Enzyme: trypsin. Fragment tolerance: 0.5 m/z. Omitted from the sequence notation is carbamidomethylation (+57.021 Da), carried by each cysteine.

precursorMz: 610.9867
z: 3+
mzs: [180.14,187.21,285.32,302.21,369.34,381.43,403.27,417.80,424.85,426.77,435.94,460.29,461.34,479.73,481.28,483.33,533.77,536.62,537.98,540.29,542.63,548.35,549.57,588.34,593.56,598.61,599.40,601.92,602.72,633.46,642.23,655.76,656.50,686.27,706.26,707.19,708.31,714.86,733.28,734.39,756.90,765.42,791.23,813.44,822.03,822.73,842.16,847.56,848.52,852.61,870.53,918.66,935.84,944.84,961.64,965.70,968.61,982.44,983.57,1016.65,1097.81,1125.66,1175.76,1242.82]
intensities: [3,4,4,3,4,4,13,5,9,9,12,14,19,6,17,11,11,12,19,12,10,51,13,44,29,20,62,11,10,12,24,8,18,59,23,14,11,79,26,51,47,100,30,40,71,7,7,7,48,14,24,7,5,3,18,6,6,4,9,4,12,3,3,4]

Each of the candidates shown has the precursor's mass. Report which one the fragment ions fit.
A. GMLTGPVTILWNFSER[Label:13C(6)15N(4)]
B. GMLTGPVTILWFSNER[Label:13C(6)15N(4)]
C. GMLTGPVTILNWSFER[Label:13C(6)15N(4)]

C
Ion matches (b and y): 19 for A, 18 for B and 22 for C.

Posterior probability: 99%
Annotation: 765.42 -> y13²⁺ | 714.86 -> y12²⁺ | 822.03 -> y14²⁺ | 686.27 -> b13²⁺ or y11²⁺ | 734.39 -> y5 | 548.35 -> y4 | 848.52 -> y6 | 588.34 -> y9²⁺ | 870.53 -> b9 | 642.23 -> b12²⁺ | 537.98 -> y8²⁺ | 461.34 -> y3 | 656.50 -> b7 | 961.64 -> y7 | 481.28 -> y7²⁺ | 460.29 -> b5 | 403.27 -> b4 | 435.94 -> b9²⁺ | 1097.81 -> b11 | 540.29 -> b11-H2O²⁺ or b6-NH3 | 633.46 -> b12-H2O²⁺ | 483.33 -> b10-H2O²⁺ | 983.57 -> b10 | 424.85 -> y6²⁺ | 426.77 -> b9-H2O²⁺ | 965.70 -> b10-H2O | 302.21 -> b3 | 1175.76 -> y9